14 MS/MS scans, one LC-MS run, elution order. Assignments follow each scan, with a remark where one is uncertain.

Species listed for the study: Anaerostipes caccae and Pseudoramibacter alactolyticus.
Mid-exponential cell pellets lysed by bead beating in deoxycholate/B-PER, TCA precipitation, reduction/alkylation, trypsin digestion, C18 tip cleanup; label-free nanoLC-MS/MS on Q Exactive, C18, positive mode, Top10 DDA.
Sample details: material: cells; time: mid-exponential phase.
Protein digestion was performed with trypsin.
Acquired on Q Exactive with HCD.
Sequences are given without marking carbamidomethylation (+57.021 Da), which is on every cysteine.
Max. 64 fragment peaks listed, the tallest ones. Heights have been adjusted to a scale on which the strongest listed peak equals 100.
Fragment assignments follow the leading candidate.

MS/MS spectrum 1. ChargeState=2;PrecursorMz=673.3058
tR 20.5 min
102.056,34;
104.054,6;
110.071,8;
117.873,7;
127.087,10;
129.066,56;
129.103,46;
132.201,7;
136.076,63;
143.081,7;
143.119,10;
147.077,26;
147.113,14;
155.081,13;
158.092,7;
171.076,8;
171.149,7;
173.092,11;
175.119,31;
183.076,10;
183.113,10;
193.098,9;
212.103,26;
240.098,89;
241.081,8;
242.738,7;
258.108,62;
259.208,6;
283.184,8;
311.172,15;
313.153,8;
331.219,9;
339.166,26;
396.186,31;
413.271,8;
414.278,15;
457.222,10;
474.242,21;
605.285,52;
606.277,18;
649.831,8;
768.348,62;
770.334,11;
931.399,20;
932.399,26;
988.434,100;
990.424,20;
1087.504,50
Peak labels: y1+ +R (175.12), y4+ +NNA (474.24), y5+ +M (605.29), y6+ +Y (768.35), y7+ +Y (931.40), y8+ +G (988.43), y9+ +V (1087.50), b2+ +EQ (258.11), y1-NH3+ (158.09), y4-NH3+ (457.22), b2-H2O+ (240.10), b2-NH3+ (241.08), b3-H2O+ (339.17), b4-H2O+ (396.19), a1+ (102.06), Imm-M (104.05), Imm-Y (136.08), y7+ 13C (932.40)
Putative peptide: EQVGYYMNNAR via the M+1 peak
Estimated probability: 0.99
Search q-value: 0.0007

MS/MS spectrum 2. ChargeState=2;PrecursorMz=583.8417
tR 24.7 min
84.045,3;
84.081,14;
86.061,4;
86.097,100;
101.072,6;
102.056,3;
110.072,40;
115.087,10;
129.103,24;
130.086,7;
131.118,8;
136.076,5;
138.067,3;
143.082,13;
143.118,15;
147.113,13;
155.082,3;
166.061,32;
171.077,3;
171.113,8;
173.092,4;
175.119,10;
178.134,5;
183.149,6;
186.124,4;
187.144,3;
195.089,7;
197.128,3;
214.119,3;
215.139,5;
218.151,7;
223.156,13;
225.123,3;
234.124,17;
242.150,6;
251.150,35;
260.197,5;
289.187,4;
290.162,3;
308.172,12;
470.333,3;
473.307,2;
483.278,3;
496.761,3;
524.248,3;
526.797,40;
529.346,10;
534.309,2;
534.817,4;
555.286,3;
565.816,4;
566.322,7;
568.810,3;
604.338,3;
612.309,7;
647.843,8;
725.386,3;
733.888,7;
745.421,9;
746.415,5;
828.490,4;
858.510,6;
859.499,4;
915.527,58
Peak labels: y1+ +R (175.12), y4+ +QII (529.35), y6+ +TD (745.42), y7+ +L (858.51), y8+ +G (915.53), y9++ +H (526.80), b2+ +IH (251.15), b3+ +G (308.17), b3-H2O+ (290.16), a2+ (223.16), GL-CO internal (143.12), GL internal (171.11), LT-CO internal (187.14), HG internal (195.09), LT-H2O internal (197.13), LT internal (215.14), QI internal (242.15), Imm-Q-NH3 (84.05), Imm-L/I (86.10), Imm-Q (101.07), Imm-H (110.07)
Putative peptide: IHGLTDQIIR via the M+1 peak
Estimated probability: 0.99
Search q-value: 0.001

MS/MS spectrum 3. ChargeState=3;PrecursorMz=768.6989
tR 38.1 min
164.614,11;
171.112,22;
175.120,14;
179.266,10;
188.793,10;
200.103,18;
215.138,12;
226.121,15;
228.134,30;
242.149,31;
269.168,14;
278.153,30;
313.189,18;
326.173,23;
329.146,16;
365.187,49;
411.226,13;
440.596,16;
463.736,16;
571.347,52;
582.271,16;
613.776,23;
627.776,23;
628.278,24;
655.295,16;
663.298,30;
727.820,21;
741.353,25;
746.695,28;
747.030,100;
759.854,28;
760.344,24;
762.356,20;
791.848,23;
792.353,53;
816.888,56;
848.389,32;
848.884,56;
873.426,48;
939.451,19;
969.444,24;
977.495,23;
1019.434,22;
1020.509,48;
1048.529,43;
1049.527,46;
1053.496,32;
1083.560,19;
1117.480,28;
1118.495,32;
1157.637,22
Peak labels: y2+ +MK (278.15), y3+ +S (365.19), y8+ (977.50), y9+ +A (1048.53), b7+ (873.43), b9+ +ED (1117.48), b10++ +H (627.78), b11++ +A (663.30), b13++ +QE (791.85), b14++ +L (848.39), b16++ +IE (969.44), b3-H2O++ (175.12), p-CH4SO+++ (746.70), p-NH3+++ (762.36), AQE internal (329.15), b10++ 13C (628.28), p-CH4SO+++ 13C (747.03), b13++ 13C (792.35), b14++ 13C (848.88), y9+ 13C (1049.53)
Putative peptide: RPLTEM(+15.99)EEDHAQELIESMK via the M+2 peak
Estimated probability: 0.85
Could also be: something unlisted 0.15
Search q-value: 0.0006

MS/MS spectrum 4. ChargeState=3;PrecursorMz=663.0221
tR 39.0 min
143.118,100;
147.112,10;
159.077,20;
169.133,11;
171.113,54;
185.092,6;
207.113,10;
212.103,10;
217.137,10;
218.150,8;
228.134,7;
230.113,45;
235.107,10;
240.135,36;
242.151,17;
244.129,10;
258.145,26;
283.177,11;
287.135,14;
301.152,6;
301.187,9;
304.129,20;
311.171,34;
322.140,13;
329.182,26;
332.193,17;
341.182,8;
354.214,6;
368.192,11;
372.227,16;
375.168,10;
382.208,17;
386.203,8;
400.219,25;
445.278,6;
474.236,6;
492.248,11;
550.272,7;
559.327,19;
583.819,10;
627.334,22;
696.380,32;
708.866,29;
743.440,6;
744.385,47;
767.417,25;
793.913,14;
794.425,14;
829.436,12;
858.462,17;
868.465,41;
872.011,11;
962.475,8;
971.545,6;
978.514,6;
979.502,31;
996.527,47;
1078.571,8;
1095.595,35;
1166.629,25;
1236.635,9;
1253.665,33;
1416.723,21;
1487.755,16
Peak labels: y1+ +K (147.11), y2+ +A (218.15), y3+ +N (332.19), y4+ +I (445.28), y6+ +HN (696.38), y7+ +A (767.42), y8+ +T (868.47), y9+ +Q (996.53), y10+ +V (1095.60), y11+ +A (1166.63), y11++ (583.82), y12+ +S (1253.67), y12++ (627.33), y13+ +Y (1416.72), y13++ (708.87), y14+ +A (1487.76), y14++ (744.39), y15++ +V (793.91), y16++ +A (829.44), b2+ +GI (171.11), b3+ +S (258.15), b4+ +A (329.18), b5+ +A (400.22), y9-H2O+ (978.51), y9-NH3+ (979.50), y10-NH3+ (1078.57), y12-NH3+ (1236.64), b3-H2O+ (240.14), b4-H2O+ (311.17), b5-H2O+ (382.21), a2+ (143.12), a4+ (301.19), a5+ (372.23), SA internal (159.08), AY-CO internal (207.11), QT-H2O internal (212.10), VQ internal (228.13), QT internal (230.11), AY internal (235.11), AAV internal (242.15), QTA internal (301.15), AYS-H2O internal (304.13), AYS internal (322.14), SAVQ internal (386.20)
Putative peptide: GISAAVAYSAVQTAHNINAK via the M+1 peak
Estimated probability: 0.99
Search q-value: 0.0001

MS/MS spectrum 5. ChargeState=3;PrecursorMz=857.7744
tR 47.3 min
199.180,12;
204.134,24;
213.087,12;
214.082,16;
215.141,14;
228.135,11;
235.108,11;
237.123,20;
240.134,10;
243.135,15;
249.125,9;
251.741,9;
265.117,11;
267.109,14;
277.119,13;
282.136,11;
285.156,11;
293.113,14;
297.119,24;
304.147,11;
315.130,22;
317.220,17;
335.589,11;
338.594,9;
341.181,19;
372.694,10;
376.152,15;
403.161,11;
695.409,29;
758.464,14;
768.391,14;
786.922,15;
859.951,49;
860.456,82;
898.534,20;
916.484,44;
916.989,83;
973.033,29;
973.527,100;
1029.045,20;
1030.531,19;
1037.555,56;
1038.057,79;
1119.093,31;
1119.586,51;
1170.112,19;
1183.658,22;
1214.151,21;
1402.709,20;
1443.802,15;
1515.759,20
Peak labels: y2+ +GK (204.13), y3+ +L (317.22), y8+ (898.53), y14++ (859.95), y15++ +I (916.48), y16++ +L (973.03), y17++ +E (1037.56), y18++ +Y (1119.09), y17-NH3++ (1029.05), b3-H2O+ (214.08), b4-H2O+ (315.13), PKENLL internal (695.41), y14++ 13C (860.46), y15++ 13C (916.99), y16++ 13C (973.53), y17++ 13C (1038.06), y18++ 13C (1119.59)
Putative peptide: GSSTYELIFEDCRIPKENLLGK via the M+2 peak
Estimated probability: 0.90
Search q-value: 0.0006

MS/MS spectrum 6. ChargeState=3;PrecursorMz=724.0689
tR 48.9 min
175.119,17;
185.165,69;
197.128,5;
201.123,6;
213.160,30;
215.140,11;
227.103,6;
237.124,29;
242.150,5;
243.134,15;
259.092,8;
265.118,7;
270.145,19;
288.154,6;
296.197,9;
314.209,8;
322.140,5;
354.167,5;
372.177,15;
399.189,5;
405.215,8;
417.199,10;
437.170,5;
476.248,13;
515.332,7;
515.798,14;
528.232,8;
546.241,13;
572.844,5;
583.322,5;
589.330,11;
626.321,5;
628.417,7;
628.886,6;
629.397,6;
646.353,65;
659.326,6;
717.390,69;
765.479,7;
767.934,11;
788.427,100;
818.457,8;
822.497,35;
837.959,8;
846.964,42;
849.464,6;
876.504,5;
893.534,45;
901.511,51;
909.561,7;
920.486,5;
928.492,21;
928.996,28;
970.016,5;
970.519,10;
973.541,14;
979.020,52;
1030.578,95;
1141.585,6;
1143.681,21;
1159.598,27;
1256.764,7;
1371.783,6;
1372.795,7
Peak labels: y1+ +R (175.12), y4+ +NLL (515.33), y5+ +I (628.42), y6+ +H (765.48), y7+ +G (822.50), y8+ +A (893.53), y9++ +H (515.80), y10+ +L (1143.68), y11+ +L (1256.76), y11++ (628.89), y12+ +D (1371.78), y13++ +Y (767.93), y14++ +T (818.46), y15++ +G (846.96), y16++ +Y (928.49), y17++ +T (979.02), b2+ +VI (213.16), b3+ +T (314.21), y8-NH3+ (876.50), y15-H2O++ (837.96), y17-H2O++ (970.02), y17-NH3++ (970.52), b3-H2O+ (296.20), a2+ (185.17), IT-H2O internal (197.13), IT internal (215.14), TY-CO internal (237.12), TY internal (265.12), TYG internal (322.14), GTYD internal (437.17), y16++ 13C (929.00), y12+ 13C (1372.80)
Putative peptide: VITYGTYDLLHAGHINLLR via the M+1 peak
Estimated probability: 0.99
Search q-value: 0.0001

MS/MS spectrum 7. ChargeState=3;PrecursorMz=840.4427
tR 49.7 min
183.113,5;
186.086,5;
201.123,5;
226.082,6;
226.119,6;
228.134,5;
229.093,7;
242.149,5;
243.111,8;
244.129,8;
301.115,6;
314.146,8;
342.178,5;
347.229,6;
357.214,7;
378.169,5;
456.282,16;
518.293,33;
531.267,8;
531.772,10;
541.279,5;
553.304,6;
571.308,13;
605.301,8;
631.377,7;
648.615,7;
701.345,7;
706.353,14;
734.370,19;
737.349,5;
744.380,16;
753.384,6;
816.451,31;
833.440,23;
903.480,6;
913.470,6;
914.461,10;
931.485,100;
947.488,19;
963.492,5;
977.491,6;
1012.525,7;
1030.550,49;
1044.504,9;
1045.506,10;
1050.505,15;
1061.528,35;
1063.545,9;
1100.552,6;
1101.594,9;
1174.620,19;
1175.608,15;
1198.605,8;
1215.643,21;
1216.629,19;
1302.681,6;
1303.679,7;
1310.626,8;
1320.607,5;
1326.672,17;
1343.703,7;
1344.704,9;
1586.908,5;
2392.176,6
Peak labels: y3+ +SLK (347.23), y5+ +GN (518.29), y6+ +I (631.38), y8+ +GQ (816.45), y9+ +N(+0.98) (931.49), y10+ +V (1030.55), y11+ +A (1101.59), y12+ +N (1215.64), y13+ +Q (1343.70), b2+ +KD (244.13), b3+ +L (357.21), b4+ +V (456.28), b5+ +D (571.31), b6+ +Y (734.37), b7+ +V (833.44), b8+ +N (947.49), b9+ +N (1061.53), b9++ (531.27), b10+ +I (1174.62), b11+ +Q (1302.68), b13++ +NA (744.38), y9-H2O+ (913.47), y9-NH3+ (914.46), y12-NH3+ (1198.61), y13-NH3+ (1326.67), b2-H2O+ (226.12), b5-H2O+ (553.30), b9-NH3+ (1044.50), SL-H2O internal (183.11), NA internal (186.09), SL internal (201.12), NI internal (228.13), NN internal (229.09), IQ internal (242.15), QN internal (243.11), N(+0.98)GQ internal (301.12), QNA internal (314.15), NNI internal (342.18), VDY internal (378.17), b9++ 13C (531.77), b9-NH3+ 13C (1045.51), b11+ 13C (1303.68), y13+ 13C (1344.70)
Putative peptide: KDLVDYVNNIQNAVN(+0.98)GQIGNSLK via the M+2 peak
Estimated probability: 0.90

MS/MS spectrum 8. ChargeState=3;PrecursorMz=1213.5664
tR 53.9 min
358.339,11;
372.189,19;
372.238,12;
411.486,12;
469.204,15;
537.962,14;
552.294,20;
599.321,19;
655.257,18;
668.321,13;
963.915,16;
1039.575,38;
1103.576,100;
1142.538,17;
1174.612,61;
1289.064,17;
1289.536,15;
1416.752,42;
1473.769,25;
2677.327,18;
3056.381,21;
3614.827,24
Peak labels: y10+ (1103.58), y10++ (552.29), y11+ +A (1174.61), y13+ +EI (1416.75), y14+ +G (1473.77), b4+ (372.19), b6+ +NI (599.32), b5-NH3+ (469.20)
Putative peptide: GSNINIGAENMYYEESGAYTGEIAPNM(+15.99)LTDLGVK via the M+1 peak
Estimated probability: 0.55
Could also be: something unlisted 0.45

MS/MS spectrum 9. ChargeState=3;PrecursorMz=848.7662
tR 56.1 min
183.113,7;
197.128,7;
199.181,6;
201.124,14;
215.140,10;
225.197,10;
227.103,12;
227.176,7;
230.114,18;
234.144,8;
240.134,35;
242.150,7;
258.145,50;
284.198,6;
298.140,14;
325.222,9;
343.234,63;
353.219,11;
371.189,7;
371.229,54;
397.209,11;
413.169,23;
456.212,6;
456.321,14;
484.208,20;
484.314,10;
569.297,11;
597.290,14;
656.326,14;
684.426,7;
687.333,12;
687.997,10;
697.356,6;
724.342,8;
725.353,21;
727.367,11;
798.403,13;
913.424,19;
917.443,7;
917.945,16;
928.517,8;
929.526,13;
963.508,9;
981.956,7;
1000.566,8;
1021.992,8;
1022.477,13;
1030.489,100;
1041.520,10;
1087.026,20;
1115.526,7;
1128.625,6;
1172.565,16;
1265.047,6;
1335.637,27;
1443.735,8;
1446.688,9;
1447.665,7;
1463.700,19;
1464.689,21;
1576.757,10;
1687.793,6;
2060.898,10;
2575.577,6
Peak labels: y2+ +SK (234.14), y3+ +Y (397.21), y6+ +TAS (656.33), y7+ +A (727.37), y8+ +A (798.40), y9+ +D (913.42), y10+ +K (1041.52), y11+ +M (1172.57), y12+ +Y (1335.64), y13+ +Q (1463.70), y14+ +I (1576.76), y17++ +ADA (917.44), y18++ +E (981.96), y19++ +P (1030.49), y20++ +I (1087.03), b2+ +LS (201.12), b3+ +G (258.15), b4+ +I (371.23), b5+ +I (484.31), b2-H2O+ (183.11), b3-H2O+ (240.13), b4-H2O+ (353.22), b20-NH3++ (1021.99), a4+ (343.23), a5+ (456.32), II-CO internal (199.18), PE internal (227.10), II internal (227.18), IQ internal (242.15), GII internal (284.20), PEA internal (298.14), PEAD internal (413.17), PEADA internal (484.21), PEADAI internal (597.29), y17++ 13C (917.95)
Putative peptide: LSGIIPEADAIQYMKDAATASYSK via the M+1 peak
Estimated probability: 0.99
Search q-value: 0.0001

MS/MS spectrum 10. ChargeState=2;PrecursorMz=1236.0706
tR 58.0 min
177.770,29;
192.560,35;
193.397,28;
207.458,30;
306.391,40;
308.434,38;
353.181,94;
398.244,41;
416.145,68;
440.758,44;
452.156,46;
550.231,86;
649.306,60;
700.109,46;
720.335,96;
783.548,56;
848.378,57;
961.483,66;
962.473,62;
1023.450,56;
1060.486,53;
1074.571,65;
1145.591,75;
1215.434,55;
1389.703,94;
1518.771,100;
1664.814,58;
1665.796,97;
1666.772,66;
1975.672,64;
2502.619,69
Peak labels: y4+ (550.23), y5+ +V (649.31), y6+ +A (720.34), y7+ +Q (848.38), y8+ +L (961.48), y9+ +L (1074.57), y10+ +A (1145.59), y14+ (1664.81), b3-H2O+ (353.18), QDGD internal (416.15)
Putative peptide: EIQDGDFFENEALLQAVENCK via the M+2 peak
Estimated probability: 0.85
Could also be: something unlisted 0.15
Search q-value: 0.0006

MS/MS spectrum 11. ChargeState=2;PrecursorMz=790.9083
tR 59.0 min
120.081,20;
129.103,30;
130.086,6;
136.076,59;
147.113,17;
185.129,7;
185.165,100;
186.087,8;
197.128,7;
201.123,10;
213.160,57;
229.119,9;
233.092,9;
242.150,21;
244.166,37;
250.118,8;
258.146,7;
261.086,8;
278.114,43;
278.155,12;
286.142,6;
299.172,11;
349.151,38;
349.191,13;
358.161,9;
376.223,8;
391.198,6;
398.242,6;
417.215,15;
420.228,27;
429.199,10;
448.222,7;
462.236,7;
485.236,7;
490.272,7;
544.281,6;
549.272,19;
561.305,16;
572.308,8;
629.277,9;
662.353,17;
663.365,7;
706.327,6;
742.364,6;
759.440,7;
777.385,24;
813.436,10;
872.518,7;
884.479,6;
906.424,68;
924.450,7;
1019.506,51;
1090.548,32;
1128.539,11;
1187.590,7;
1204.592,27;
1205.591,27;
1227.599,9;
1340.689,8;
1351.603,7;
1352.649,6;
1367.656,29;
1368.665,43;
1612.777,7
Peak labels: y1+ +K (147.11), y2+ +M (278.16), y3+ +A (349.19), y4+ +A (420.23), y5+ +E (549.27), y6+ +I (662.35), y7+ +D (777.39), y8+ +E (906.42), y9+ +I (1019.51), y10+ +A (1090.55), y11+ +N (1204.59), y12+ +Y (1367.66), b2+ +VI (213.16), b3+ +Y (376.22), b4+ +N (490.27), b5+ +A (561.31), y1-H2O+ (129.10), y1-NH3+ (130.09), b5-NH3+ (544.28), a2+ (185.17), AI internal (185.13), NA internal (186.09), DI-CO internal (201.12), DI internal (229.12), YN-CO internal (250.12), YN internal (278.11), NAI internal (299.17), YNA internal (349.15), IED internal (358.16), IYN internal (391.20), AIED internal (429.20), IYNA internal (462.24), Imm-Y (136.08), y11+ 13C (1205.59), y12+ 13C (1368.67)
Putative peptide: VIYNAIEDIEAAMK via the M+1 peak
Estimated probability: 0.99
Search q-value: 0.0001

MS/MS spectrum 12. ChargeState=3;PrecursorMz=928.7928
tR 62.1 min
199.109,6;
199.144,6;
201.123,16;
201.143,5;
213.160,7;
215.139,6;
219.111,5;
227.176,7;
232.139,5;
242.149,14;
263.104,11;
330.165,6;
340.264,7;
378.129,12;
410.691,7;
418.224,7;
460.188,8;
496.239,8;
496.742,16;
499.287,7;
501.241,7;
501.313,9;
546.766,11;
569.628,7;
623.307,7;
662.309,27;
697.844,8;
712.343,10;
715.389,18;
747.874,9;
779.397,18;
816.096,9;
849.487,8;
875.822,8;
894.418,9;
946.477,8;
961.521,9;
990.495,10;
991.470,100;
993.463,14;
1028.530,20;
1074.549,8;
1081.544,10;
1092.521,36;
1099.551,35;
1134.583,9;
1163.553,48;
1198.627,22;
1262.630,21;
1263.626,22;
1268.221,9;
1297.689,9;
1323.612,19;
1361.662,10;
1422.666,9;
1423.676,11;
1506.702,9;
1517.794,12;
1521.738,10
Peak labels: y2+ +GR (232.14), y5+ +GIV (501.31), y7+ +MM(+15.99) (779.40), y8+ +D (894.42), y9+ +P (991.47), y9++ (496.24), y10+ +T (1092.52), y10++ (546.77), y11+ +A (1163.55), y12+ +V (1262.63), b2+ +IQ (242.15), b4+ +KE (499.29), b7+ +NWF (946.48), b10+ +DFD (1323.61), b10++ (662.31), b11+ +V (1422.67), b12+ +V (1521.74), y7-CH4SO+ (715.39), y11-CH4SO+ (1099.55), y12-CH4SO+ (1198.63), y12-NH3++ (623.31), y13-CH4SO+ (1297.69), TP internal (199.11), VV internal (199.14), IV internal (213.16), FD internal (263.10), DFD internal (378.13), y9++ 13C (496.74), y12+ 13C (1263.63), b11+ 13C (1423.68)
Putative peptide: IQKENWFDFDVVVATPDMM(+15.99)GIVGR via the M+1 peak
Estimated probability: 0.60
Could also be: IQKENWFDFDVVVATPDM(+15.99)MGIVGR via the M+1 peak 0.35
Same sequence; the site is what is uncertain.

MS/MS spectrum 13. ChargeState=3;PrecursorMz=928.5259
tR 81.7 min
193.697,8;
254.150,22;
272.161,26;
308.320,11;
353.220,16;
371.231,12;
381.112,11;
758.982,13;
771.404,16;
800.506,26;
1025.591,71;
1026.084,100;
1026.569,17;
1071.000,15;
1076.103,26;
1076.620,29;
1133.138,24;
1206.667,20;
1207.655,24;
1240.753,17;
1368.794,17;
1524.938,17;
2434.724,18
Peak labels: y8+ (800.51), y12+ (1240.75), y15+ +GVK (1524.94), y21++ (1025.59), y22++ +T (1076.10), y23++ +N (1133.14), y24++ +F (1206.67), b3+ +GIT (272.16), b4+ +V (371.23), b3-H2O+ (254.15), b4-H2O+ (353.22), y21++ 13C (1026.08)
Putative peptide: GITVFNTPGANAN(+0.98)GVKELVVAGLLLASR via the M+1 peak
Estimated probability: 0.75
Could also be: GITVFNTPGAN(+0.98)ANGVKELVVAGLLLASR via the M+1 peak 0.15

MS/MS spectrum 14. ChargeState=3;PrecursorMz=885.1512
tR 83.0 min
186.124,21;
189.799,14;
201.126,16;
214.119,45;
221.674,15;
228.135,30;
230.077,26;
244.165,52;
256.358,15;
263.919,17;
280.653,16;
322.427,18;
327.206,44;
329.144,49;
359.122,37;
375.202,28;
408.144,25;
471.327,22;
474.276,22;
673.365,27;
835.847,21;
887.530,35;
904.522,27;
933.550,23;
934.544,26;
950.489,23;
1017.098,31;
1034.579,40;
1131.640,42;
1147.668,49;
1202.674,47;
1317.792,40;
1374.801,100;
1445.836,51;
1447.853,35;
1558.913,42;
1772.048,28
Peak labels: y2+ +PK (244.17), y4+ +KV (471.33), y8+ (933.55), y9+ +T (1034.58), y10+ +L (1147.67), y12+ +GL (1317.79), y13+ +G (1374.80), y14+ +A (1445.84), y15+ +L (1558.91), y17+ +NV (1772.05), b2+ +VN (214.12), b3+ +D (329.14), y18-NH3++ (934.54), a2+ (186.12), IN internal (228.14), ND internal (230.08), NDE internal (359.12), FIN internal (375.20)
Putative peptide: VNDEYFINVLAGGLLTDIAYKVPK via the M+1 peak
Estimated probability: 0.95
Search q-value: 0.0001